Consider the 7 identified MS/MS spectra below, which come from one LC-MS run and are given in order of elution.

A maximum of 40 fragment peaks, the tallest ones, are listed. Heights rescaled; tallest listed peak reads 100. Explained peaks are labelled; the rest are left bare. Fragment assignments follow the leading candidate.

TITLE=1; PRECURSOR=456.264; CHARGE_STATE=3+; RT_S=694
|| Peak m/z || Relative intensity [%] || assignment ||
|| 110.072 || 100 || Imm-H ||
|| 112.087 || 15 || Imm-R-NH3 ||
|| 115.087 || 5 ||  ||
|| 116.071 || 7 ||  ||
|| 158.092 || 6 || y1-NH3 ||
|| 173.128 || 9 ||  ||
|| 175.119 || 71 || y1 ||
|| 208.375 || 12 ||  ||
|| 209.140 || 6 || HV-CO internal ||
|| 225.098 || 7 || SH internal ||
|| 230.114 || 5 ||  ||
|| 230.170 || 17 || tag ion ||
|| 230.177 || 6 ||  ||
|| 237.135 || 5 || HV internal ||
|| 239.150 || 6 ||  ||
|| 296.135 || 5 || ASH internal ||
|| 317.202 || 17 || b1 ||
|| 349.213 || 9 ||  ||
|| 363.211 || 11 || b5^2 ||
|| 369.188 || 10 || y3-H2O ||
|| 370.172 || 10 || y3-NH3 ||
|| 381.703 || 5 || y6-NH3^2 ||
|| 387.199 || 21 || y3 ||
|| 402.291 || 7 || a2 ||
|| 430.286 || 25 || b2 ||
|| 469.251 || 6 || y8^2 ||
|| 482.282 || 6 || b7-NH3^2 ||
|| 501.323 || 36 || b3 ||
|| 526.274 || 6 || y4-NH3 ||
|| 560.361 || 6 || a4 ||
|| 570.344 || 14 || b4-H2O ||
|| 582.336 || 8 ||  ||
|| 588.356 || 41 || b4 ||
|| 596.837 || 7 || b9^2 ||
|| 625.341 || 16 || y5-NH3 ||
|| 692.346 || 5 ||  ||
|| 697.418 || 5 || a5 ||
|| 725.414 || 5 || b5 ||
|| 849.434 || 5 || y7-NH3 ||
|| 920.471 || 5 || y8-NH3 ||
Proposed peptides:
- [TMT6plex]-SIASHVRPDR (prob. 99%)
Modifications: a TMT 6/10/11-plex tag on the N-terminus | From protein: ATP-dependent RNA helicase DDX42 (DDX42, Q86XP3) | Position in protein: 423-432 | Protein's organism: Homo sapiens | Residues the ladder does not order: V6-R7, P8-D9

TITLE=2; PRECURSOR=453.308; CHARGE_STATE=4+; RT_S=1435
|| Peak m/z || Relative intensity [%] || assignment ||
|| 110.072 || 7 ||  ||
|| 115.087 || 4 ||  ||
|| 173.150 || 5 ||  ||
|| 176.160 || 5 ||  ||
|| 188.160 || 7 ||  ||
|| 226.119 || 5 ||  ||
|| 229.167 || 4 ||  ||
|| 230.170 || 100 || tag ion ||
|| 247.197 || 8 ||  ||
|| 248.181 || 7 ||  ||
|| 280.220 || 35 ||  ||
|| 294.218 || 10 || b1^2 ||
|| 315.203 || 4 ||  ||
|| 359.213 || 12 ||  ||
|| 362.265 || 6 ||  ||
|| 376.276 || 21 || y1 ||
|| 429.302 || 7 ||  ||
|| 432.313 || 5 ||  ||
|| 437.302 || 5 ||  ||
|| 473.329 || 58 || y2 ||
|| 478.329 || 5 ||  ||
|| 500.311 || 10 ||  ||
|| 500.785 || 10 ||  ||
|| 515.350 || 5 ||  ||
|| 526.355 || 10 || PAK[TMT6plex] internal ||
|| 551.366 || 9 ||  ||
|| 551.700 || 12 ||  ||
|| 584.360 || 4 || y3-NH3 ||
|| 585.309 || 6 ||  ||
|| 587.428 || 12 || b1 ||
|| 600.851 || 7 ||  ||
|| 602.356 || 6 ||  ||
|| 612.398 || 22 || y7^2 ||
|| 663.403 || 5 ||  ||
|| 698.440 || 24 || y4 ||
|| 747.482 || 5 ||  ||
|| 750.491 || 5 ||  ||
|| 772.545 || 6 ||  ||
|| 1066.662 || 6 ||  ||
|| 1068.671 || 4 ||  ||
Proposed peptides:
- [TMT6plex]-K[TMT6plex]PAK[TMT6plex]PQPK[TMT6plex] (prob. 99%)
Modifications: a TMT 6/10/11-plex tag on the N-terminus, a TMT 6/10/11-plex tag on K1, a TMT 6/10/11-plex tag on K4 and a TMT 6/10/11-plex tag on K8 | Residues the ladder does not order: P2-K4, P5-Q6

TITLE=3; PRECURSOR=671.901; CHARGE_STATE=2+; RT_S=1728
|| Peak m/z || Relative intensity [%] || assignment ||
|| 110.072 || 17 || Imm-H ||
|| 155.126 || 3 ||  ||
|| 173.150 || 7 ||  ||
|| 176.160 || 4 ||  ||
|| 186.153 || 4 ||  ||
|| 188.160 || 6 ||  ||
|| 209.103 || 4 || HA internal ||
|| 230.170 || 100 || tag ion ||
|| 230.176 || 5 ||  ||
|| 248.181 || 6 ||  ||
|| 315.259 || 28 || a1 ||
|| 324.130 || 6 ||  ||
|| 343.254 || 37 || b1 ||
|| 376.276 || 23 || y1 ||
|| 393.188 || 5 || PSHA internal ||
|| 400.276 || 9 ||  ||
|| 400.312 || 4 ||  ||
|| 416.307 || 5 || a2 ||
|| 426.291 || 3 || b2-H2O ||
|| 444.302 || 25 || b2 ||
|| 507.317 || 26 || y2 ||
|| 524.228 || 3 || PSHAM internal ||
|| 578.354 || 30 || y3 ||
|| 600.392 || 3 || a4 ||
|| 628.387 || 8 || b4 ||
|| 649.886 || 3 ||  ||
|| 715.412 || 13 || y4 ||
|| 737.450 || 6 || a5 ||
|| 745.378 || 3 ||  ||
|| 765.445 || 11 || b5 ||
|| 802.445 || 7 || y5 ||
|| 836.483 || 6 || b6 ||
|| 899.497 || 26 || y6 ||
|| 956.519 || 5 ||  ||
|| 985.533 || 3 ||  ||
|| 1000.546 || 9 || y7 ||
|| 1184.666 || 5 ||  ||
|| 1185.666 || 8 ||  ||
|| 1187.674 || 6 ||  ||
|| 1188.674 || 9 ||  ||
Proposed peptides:
- [TMT6plex]-ITPSHAMK[TMT6plex] (prob. 99%)
Modifications: a TMT 6/10/11-plex tag on the N-terminus and a TMT 6/10/11-plex tag on K8 | From protein: U2 small nuclear ribonucleoprotein B'' (SNRPB2, P08579) | Position in protein: 212-219 | Protein's organism: Homo sapiens | Residues the ladder does not order: none

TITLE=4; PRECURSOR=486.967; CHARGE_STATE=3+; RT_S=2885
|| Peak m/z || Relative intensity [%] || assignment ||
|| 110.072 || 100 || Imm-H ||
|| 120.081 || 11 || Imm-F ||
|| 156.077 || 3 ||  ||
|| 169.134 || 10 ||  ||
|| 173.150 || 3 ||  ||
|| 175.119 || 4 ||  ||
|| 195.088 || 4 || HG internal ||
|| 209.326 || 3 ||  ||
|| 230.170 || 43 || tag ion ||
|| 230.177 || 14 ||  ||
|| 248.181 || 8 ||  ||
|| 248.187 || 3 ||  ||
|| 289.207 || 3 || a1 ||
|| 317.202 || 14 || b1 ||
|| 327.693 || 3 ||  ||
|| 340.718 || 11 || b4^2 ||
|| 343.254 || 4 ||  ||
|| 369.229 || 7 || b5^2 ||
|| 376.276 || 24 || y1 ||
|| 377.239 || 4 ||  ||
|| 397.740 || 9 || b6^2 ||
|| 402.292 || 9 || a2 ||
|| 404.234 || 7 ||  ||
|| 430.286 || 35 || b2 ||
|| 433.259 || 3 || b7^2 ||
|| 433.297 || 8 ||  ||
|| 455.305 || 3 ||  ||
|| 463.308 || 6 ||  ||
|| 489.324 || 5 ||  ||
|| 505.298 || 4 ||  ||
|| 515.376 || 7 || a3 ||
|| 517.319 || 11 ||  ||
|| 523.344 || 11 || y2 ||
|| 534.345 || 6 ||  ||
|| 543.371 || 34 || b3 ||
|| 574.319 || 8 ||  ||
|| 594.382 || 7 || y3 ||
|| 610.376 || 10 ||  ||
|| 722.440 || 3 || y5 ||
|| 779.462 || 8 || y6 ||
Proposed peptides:
- [TMT6plex]-SIIHGGAAFK[TMT6plex] (prob. 99%)
Modifications: a TMT 6/10/11-plex tag on the N-terminus and a TMT 6/10/11-plex tag on K10 | From protein: Partitioning defective 3 homolog B (PARD3B, Q8TEW8) | Position in protein: 531-540 | Protein's organism: Homo sapiens | Residues the ladder does not order: none

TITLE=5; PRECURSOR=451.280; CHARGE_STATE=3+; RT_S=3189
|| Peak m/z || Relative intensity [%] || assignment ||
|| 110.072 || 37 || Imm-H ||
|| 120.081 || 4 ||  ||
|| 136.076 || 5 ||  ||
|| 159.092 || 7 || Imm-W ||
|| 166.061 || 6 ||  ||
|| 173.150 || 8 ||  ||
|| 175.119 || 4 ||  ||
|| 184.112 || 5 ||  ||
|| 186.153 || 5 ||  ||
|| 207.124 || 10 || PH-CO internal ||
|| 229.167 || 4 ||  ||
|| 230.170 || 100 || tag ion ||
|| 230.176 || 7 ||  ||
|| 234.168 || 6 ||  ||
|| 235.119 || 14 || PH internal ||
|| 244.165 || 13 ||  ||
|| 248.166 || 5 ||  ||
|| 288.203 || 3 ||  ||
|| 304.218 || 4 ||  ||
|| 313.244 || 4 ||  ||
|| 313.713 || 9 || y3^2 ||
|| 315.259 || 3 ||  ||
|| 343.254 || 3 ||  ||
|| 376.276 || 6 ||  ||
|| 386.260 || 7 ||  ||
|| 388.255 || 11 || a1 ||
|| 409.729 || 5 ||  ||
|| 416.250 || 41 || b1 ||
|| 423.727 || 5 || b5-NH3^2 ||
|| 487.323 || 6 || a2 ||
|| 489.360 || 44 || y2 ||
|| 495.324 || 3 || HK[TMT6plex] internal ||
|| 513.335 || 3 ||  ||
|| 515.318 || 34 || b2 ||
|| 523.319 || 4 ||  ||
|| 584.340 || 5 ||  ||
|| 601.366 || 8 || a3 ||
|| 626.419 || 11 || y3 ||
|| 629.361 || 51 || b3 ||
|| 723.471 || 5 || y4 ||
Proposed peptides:
- [TMT6plex]-WVNPHK[TMT6plex]L (prob. 95%)
Modifications: a TMT 6/10/11-plex tag on the N-terminus and a TMT 6/10/11-plex tag on K6 | From protein: Glucose-6-phosphate 1-dehydrogenase (G6PD, P11413) | Position in protein: 509-515 | Protein's organism: Homo sapiens | Residues the ladder does not order: K6-L7

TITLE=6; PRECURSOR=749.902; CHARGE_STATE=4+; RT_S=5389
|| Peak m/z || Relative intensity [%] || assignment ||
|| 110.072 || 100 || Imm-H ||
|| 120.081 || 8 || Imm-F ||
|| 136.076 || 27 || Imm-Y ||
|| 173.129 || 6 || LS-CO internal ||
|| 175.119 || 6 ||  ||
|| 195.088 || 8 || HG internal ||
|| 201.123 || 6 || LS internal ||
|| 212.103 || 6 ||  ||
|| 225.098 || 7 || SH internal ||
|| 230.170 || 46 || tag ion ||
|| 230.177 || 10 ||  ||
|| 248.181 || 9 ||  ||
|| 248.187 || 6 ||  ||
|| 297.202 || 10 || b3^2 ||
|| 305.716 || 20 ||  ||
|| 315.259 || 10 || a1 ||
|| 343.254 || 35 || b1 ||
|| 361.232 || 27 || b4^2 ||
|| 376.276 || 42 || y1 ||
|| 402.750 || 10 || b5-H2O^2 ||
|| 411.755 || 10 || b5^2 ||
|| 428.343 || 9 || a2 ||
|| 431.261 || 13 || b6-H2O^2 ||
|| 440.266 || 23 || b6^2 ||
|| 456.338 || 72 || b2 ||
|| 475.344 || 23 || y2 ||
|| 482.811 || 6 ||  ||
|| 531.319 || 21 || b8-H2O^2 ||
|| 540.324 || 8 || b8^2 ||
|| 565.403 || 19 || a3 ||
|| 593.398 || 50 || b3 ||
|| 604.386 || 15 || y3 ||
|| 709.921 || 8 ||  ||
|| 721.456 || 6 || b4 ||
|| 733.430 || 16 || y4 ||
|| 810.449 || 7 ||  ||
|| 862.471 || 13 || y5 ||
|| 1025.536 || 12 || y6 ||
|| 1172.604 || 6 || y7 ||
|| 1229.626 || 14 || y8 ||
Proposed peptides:
- [TMT6plex]-LLHQTGLSLYSTSHGFYEEEVK[TMT6plex] (prob. 99%)
Modifications: a TMT 6/10/11-plex tag on the N-terminus and a TMT 6/10/11-plex tag on K22 | From protein: Ethylmalonyl-CoA decarboxylase (ECHDC1, Q9NTX5) | Position in protein: 23-44 | Protein's organism: Homo sapiens | Residues the ladder does not order: L7-S8, L9-H14

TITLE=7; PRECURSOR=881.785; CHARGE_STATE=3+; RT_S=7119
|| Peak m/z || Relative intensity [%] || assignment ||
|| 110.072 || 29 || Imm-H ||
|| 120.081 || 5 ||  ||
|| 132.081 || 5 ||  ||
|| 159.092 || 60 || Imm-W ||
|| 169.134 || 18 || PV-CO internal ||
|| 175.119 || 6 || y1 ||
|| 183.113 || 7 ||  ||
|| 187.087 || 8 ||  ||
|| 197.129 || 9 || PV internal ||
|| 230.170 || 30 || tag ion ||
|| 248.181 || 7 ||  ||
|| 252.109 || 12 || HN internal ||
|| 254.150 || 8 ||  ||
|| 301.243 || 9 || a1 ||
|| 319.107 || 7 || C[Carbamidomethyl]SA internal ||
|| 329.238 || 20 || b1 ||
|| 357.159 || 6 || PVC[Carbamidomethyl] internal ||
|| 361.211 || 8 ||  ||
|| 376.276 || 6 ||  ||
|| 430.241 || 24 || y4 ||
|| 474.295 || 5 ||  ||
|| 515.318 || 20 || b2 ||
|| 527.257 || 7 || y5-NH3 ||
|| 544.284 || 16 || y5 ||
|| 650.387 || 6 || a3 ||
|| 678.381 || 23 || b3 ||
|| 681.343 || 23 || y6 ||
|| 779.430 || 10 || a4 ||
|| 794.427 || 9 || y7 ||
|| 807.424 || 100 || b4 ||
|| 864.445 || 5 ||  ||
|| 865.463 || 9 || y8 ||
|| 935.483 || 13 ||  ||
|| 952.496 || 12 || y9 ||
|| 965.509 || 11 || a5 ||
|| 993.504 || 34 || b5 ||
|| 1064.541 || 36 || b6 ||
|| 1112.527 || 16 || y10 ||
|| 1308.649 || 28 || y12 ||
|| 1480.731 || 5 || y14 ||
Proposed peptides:
- [TMT6plex]-VWYEWAVTAPVC[Carbamidomethyl]SAIHNPTGR (prob. 99%)
Modifications: a TMT 6/10/11-plex tag on the N-terminus and carbamidomethylation on C12 | From protein: Protein arginine N-methyltransferase 5 (PRMT5, O14744) | Position in protein: 611-631 | Protein's organism: Homo sapiens | Residues the ladder does not order: T8-A9, P10-V11, P18-G20

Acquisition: The origin of the sample is Homo sapiens. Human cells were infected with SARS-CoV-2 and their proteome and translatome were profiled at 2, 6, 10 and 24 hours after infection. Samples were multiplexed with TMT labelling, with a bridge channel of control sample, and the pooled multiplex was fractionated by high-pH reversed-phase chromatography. Conditions of this sample: run type: fraction series; material: cells; fraction: 8. Protease used: trypsin. Fragment spectra were generated by HCD and measured on Q Exactive HF.